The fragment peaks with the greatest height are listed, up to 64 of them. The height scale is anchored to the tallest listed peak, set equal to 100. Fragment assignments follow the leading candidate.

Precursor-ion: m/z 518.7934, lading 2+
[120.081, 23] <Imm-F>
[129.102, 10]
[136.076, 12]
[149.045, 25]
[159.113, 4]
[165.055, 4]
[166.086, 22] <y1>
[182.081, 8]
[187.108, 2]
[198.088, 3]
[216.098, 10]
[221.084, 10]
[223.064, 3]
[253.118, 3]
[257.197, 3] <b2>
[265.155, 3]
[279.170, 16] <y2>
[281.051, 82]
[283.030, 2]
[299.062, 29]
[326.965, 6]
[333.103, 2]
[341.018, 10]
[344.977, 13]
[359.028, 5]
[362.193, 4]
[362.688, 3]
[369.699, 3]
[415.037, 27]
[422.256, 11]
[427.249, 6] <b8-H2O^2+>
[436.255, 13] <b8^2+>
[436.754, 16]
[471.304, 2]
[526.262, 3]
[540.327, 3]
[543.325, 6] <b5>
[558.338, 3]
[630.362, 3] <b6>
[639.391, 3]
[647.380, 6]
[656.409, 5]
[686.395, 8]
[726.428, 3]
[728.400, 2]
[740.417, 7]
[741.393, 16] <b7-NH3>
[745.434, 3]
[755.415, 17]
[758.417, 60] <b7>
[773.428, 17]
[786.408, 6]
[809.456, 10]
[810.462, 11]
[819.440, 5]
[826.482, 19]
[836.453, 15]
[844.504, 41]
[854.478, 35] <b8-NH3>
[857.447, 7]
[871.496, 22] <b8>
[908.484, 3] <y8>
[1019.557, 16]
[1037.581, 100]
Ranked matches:
* KKASQSQLF | 99%
Modified residues: none
Elemental formula: C46H77N13O14
Monoisotopic mass: 1035.5713 Da
Explained intensity: 27%
Cleavages seen: 6 of 8
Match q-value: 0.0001
Protein: Brefeldin A-inhibited guanine nucleotide-exchange protein 3 (ARFGEF3, Q5TH69)
Species: Homo sapiens
Neutral mass: 1035.572 Da
Residues whose order the peaks leave open: A3-Q5
Likely co-fragmented peptide: RKSVSQSVF, charge 2, m/z 519.29; its peaks: 265.155 -> y2 | 471.304 -> b4 | 558.338 -> b5 | 686.395 -> b6 | 773.428 -> b7

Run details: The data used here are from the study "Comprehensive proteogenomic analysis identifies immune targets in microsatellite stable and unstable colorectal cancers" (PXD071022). The sample under study is from Homo sapiens. No protease was used to prepare these peptides. The spectra were recorded on Orbitrap Ascend.